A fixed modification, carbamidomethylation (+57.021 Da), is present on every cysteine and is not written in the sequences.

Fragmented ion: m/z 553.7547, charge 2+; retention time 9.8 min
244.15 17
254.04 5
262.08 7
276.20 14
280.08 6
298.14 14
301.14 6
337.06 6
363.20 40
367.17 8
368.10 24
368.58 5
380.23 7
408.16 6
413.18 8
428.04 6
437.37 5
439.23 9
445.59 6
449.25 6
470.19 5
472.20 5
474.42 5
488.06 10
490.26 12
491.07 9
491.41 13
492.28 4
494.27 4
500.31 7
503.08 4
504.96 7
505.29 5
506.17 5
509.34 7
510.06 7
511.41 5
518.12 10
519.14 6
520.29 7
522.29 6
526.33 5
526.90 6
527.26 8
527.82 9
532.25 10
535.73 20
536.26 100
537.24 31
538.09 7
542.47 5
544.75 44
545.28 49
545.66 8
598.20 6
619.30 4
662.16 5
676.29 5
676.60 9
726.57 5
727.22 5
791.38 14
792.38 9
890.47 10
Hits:
1. ESVDGQQSTR (confidence 99%)
Modified residues: none | Calculated monoisotopic mass: 1105.5000 Da | Precursor error: -4.6 ppm | Matched intensity: 28% | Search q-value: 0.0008 | From protein: Arf-GAP with coiled-coil, ANK repeat and PH domain-containing protein 2 (AB1Y20_017916, A0AB34JQE3) | Species: Prymnesium parvum | Order taken from the database: E1-S2, T9-R10
Assigned peaks: 276.20: y2, 298.14: b3-H2O, 363.20: y3, 413.18: b4-H2O, 470.19: b5-H2O, 488.06: b5, 491.41: y4, 492.28: y4 iso1, 544.75: precursor-H2O 2+, 598.20: b6-H2O, 619.30: y5, 676.60: y6, 727.22: b7-NH3, 791.38: y7, 890.47: y8

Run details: The specimen is from Prymnesium parvum. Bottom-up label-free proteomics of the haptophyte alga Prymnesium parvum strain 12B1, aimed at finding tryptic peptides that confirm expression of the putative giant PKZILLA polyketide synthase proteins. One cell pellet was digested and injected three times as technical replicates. Sample details: strain: 12B1; material: lyophilized cell pellet; extract: tryptic peptides (urea/SDS lysate). Protease for the digest: trypsin. Mass spectrometer Orbitrap Fusion, fragmentation CID. Expect fragment mass errors of up to 0.5 m/z.